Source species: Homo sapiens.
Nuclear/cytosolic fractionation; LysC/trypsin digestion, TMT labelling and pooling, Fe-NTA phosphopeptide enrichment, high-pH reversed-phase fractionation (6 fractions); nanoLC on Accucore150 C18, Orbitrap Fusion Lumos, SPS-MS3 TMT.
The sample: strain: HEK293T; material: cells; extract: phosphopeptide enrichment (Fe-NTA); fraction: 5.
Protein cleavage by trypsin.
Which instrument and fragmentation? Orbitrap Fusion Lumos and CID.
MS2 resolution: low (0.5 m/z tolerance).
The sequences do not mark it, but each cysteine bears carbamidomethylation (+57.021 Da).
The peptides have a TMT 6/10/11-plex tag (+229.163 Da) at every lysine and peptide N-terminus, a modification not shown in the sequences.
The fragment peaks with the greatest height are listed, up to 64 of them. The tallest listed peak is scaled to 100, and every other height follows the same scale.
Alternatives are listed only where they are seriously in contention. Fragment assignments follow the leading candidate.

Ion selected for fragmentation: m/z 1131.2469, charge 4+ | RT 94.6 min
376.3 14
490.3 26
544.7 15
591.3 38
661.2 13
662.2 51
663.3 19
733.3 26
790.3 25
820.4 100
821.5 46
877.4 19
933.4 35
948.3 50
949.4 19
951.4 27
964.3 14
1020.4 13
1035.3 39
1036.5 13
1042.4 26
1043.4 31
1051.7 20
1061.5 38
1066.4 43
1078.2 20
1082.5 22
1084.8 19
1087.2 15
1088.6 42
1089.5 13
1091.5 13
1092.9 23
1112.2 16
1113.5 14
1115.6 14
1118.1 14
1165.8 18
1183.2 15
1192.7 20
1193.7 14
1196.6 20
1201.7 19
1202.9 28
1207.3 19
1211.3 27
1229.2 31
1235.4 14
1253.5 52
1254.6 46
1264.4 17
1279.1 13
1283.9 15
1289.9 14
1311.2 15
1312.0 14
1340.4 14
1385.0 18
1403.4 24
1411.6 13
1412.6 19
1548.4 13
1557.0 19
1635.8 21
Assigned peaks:
y6: 820.4
b10: 1253.5
y4: 662.2
b7: 948.3
b10 isotope: 1254.6
y6 isotope: 821.5
b8: 1035.3
y17++: 1061.5
y3: 591.3
y7: 933.4
y20++: 1211.3
y2: 490.3
y5: 733.3
b5: 790.3
b24++: 1403.4
b7 isotope: 949.4
b6: 877.4
y4 isotope: 663.3
y23++: 1385.0
y22++: 1311.2
b10-H2O: 1235.4
b11: 1340.4
b4: 661.2
b12: 1411.6
y8: 1020.4
b8 isotope: 1036.5
Putative peptide: SQSEESASAFSADDLM(ox)SIDLAEQM(ox)ANDS(ph)DDSISAATNK [45%]; or SQSEESASAFSADDLM(ox)SIDLAEQM(ox)ANDSDDS(ph)ISAATNK [25%]; or SQSEESASAFSADDLM(ox)S(ph)IDLAEQM(ox)ANDSDDSISAATNK [20%]
The peaks do not settle the modification site.
Protein's organism: Homo sapiens